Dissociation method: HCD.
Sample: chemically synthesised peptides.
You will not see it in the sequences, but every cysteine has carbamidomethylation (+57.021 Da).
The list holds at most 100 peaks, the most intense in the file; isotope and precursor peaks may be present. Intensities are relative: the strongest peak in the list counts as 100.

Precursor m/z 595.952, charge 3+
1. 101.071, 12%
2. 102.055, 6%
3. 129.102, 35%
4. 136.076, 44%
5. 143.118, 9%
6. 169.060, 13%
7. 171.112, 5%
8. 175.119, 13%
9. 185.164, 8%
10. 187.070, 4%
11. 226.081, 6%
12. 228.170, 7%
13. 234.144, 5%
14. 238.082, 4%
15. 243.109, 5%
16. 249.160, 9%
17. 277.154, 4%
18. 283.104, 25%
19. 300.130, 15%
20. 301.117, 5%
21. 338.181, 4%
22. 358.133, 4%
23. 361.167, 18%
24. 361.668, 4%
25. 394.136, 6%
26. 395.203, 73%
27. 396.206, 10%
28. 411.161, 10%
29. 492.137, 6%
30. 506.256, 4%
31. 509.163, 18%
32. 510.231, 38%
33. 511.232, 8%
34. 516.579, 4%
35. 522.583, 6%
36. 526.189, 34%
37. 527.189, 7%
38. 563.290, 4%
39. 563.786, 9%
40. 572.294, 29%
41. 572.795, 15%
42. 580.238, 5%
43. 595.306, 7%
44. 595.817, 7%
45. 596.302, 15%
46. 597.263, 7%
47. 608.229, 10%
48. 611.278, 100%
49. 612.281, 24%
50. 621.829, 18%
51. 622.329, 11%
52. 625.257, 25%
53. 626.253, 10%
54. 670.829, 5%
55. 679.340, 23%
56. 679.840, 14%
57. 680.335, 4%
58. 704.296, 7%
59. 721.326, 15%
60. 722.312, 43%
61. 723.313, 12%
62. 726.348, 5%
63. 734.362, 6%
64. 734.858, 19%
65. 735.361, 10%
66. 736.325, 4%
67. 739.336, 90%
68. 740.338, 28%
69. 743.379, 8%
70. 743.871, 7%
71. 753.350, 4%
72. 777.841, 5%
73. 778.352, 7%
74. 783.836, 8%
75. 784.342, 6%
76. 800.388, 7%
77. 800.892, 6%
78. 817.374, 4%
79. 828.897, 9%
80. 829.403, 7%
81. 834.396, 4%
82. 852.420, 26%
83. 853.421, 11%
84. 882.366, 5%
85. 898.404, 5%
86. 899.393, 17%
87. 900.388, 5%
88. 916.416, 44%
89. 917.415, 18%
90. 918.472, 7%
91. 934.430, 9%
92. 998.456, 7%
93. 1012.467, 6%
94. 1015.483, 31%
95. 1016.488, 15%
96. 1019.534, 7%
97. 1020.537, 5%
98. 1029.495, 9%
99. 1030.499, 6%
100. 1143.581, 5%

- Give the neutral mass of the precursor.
  Result 1784.834 Da; calc: (m/z − 1.00728) × 3.

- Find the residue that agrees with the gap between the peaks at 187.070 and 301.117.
  It works out to 114.047, which fits asparagine (N) (residue mass 114.043).

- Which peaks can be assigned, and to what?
  175.119 = y1 +R; 338.181 = y2 +Y; 395.203 = y3 +G; 510.231 = y4 +D; 611.278 = y5 +T; 739.336 = y6 +Q; 852.420 = y7 +I; 1015.483 = y8 +Y; 1143.581 = y9 +K; 572.294 = y9^2; 621.829 = y10^2 +V; 679.340 = y11^2 +D; 743.379 = y12^2 +Q; 800.388 = y13^2 +N; 828.897 = y14^2 +G; 187.070 = b2 +EG; 301.117 = b3 +N; 934.430 = b8; 721.326 = y6-H2O; 722.312 = y6-NH3; 361.167 = y6-H2O^2; 998.456 = y8-NH3; 563.290 = y9-H2O^2; 563.786 = y9-NH3^2; 670.829 = y11-NH3^2; 734.362 = y12-H2O^2; 734.858 = y12-NH3^2; 169.060 = b2-H2O; 283.104 = b3-H2O; 411.161 = b4-H2O; 526.189 = b5-H2O; 625.257 = b6-H2O; 753.350 = b7-H2O; 916.416 = b8-H2O; 1029.495 = b9-H2O; 102.055 = a1; 228.170 = int(VK); 243.109 = int(NQ); 249.160 = int(YI-CO); 277.154 = int(YI); 300.130 = int(GNQ); 358.133 = int(NQD); 101.071 = Imm-Q; 136.076 = Imm-Y; 361.668 = y6-H2O^2+i; 396.206 = y3+i; 511.232 = y4+i; 527.189 = b5-H2O+i; 572.795 = y9^2+i; 612.281 = y5+i; 622.329 = y10^2+i; 679.840 = y11^2+i; 723.313 = y6-NH3+i; 735.361 = y12-NH3^2+i; 740.338 = y6+i; 800.892 = y13^2+i; 829.403 = y14^2+i; 853.421 = y7+i; 917.415 = b8-H2O+i; 1016.488 = y8+i; 1030.499 = b9-H2O+i

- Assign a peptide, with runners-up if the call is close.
  EGNQDVKYIQTDGYR, very strong

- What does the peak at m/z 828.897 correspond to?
  That's y14^2 at m/z 828.897, in other words the last 14 residues (GNQDVKYIQTDGYR), charge 2+.

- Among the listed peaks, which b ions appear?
  b2, b3 and b8.

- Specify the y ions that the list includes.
  y1, y2, y3, y4, y5, y6, y7, y8, y9, y10, y11, y12, y13 and y14.

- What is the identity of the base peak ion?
  At m/z 611.278 the ion is y5, which denotes the last 5 residues (TDGYR), charge 1+.